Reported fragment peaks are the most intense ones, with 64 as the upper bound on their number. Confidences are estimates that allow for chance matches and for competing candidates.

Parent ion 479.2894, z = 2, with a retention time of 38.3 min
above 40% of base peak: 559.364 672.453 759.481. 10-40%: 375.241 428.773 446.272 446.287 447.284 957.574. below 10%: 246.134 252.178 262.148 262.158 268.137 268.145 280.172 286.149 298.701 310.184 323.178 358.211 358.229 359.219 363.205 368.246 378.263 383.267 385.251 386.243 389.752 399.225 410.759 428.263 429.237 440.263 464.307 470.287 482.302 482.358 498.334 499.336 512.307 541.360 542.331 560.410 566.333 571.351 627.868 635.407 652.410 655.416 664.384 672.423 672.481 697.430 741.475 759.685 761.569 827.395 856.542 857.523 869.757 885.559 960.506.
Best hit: TPSILALSR 0.99
Elemental formula: C42H76N12O13; Theoretical neutral mass: 956.5655 Da; Mass error: -1.3 ppm; Cleavages seen: 7 of 8; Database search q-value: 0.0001; Measured neutral mass: 956.564 Da; Order not shown by the fragments: S8-R9
Marked peaks: [(759.481, "y7"), (559.364, "y5"), (672.453, "y6"), (375.241, "y3"), (428.773, "y8²⁺"), (446.272, "y4"), (470.287, "p-H2O²⁺"), (856.542, "y8"), (741.475, "y7-H2O"), (268.137, "b3-H2O"), (542.331, "y5-NH3"), (399.225, "b4"), (512.307, "b5"), (385.251, "internal SILA"), (428.263, "y4-H2O"), (482.302, "internal PSILA"), (541.360, "y5-H2O"), (655.416, "y6-NH3"), (262.148, "y2"), (358.211, "y3-NH3"), (429.237, "y4-NH3")]

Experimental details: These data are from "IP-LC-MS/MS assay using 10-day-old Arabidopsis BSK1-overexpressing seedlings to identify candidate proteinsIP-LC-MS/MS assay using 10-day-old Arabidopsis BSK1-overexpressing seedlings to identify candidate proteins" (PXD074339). The sample was taken from Arabidopsis thaliana. Sample conditions: material: seedlings; time: 10 days; extract: anti-GFP immunoprecipitation. Peptides were produced with trypsin as the protease. Peptides were fragmented with CID and the spectra were recorded on timsTOF Pro.